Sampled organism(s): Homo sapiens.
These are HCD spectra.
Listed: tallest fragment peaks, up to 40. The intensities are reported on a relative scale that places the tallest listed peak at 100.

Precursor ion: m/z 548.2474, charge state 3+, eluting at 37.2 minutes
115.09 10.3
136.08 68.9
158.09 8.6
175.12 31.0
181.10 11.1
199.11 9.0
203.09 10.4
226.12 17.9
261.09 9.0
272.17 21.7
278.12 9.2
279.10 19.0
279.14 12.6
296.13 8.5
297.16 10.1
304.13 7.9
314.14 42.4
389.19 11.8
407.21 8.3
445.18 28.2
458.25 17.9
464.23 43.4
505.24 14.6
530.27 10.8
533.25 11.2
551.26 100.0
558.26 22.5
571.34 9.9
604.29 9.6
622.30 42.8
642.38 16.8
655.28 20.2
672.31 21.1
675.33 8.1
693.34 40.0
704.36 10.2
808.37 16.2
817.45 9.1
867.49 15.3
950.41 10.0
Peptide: PTDMLNYDAASGTMR
Certainty: 99%
Formula: C67H107N19O25S2; Bond coverage: 12 of 14; Protein's organism: Homo sapiens; Neutral mass: 1641.720 Da; Order not shown by the fragments: P1-T2, T13-M14
Ion assignments: y1 at 175.12; y3 at 407.21; y4 at 464.23; y5 at 551.26; y6 at 622.30; y7 at 693.34; y8 at 808.37; b2 at 199.11; b3 at 314.14; b4 at 445.18; b5 at 558.26; b6 at 672.31; b8 at 950.41; y1-NH3 at 158.09; y5-H2O at 533.25; y6-H2O at 604.29; y7-H2O at 675.33; b2-H2O at 181.10; b3-H2O at 296.13; b6-NH3 at 655.28; a5 at 530.27; internal-NY at 278.12; internal-YD at 279.10; imm. Y at 136.08